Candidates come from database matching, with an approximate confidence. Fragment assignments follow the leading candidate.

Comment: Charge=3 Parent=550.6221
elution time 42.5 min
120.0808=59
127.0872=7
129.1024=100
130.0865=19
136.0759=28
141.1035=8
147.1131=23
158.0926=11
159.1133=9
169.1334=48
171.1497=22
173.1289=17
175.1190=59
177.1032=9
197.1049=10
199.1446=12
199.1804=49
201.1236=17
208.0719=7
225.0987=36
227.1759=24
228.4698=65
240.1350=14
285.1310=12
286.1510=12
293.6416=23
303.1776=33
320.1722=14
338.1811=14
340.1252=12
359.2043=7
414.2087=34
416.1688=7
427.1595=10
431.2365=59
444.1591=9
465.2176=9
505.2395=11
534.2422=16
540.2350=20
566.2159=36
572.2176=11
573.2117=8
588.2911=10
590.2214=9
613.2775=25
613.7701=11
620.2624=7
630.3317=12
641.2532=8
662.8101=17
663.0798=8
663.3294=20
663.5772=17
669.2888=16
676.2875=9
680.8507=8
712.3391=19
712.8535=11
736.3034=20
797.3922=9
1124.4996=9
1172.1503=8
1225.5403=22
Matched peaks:
147.1131 y1 +K
505.2395 y10++
1124.4996 y11 +D
1225.5403 y12 +T
613.2775 y12++
662.8101 y13++ +V
712.3391 y14++ +V
227.1759 b2 +LI
129.1024 y1-H2O
130.0865 y1-NH3
588.2911 y6-H2O
199.1804 a2
Best hit: LIVVTDSCGRVESSGK
ID confidence: 90%
Mods: none
Backbone bonds with an ion: 6 of 15
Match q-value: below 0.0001
Species: Homo sapiens
Observed mass: 1648.844 Da
Order not fixed by the main ion series: S7-G15

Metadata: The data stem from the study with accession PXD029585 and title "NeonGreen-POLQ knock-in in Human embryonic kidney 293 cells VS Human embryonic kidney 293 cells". Organism: Homo sapiens. Conditions of this sample: strain: HEK-293T; material: nuclear extract; extract: mNeonGreen-Trap immunoprecipitation. Cleavage enzyme: trypsin. Setup: Orbitrap Exploris 480, HCD.